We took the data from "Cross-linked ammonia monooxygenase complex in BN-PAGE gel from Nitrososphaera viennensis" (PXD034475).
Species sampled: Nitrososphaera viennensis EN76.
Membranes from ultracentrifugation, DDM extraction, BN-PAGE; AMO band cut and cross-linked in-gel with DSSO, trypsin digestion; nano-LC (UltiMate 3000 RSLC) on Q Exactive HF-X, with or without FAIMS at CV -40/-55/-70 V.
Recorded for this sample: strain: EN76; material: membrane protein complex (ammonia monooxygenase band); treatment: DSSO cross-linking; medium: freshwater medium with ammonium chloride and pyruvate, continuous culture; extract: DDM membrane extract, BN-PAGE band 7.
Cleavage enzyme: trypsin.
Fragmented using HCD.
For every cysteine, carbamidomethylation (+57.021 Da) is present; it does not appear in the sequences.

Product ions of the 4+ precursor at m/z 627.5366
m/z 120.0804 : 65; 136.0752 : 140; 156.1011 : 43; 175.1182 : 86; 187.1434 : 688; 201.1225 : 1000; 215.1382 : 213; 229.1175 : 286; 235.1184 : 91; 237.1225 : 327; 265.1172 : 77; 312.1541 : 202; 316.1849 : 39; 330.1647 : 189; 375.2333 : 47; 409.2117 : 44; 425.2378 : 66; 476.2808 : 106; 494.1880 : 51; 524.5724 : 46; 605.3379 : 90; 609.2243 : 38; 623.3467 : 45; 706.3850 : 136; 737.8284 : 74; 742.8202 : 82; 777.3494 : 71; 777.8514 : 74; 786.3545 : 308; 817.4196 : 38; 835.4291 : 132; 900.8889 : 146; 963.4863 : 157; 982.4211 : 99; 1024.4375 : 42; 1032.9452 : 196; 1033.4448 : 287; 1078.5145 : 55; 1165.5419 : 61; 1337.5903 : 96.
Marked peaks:
120.0804: Imm-F
136.0752: Imm-Y
175.1182: y1
187.1434: int IT-28
201.1225: a2
215.1382: int IT
229.1175: b2
235.1184: int PH
237.1225: int TY-28
265.1172: int TY
312.1541: b3-18
316.1849: int TIT
330.1647: b3
375.2333: y3
425.2378: b4-18
476.2808: y4
494.1880: int TYND
524.5724: y15^3
605.3379: y5-18
623.3467: y5
706.3850: y6-18
737.8284: y14^2
777.3494: y15-18^2
777.8514: y15-18^2+i
786.3545: y15^2
835.4291: y7-18
900.8889: y17^2
963.4863: y9-18
982.4211: y18^2
1024.4375: y19-17^2
1032.9452: y19^2
1033.4448: y19^2+i
1078.5145: y10
1165.5419: y11
1337.5903: y13
Possible peptides: {"DITITYNDPHGDSN(-17.03)GAETFTSIR": "favoured, 70%", "none of these": "outside chance, 30%"}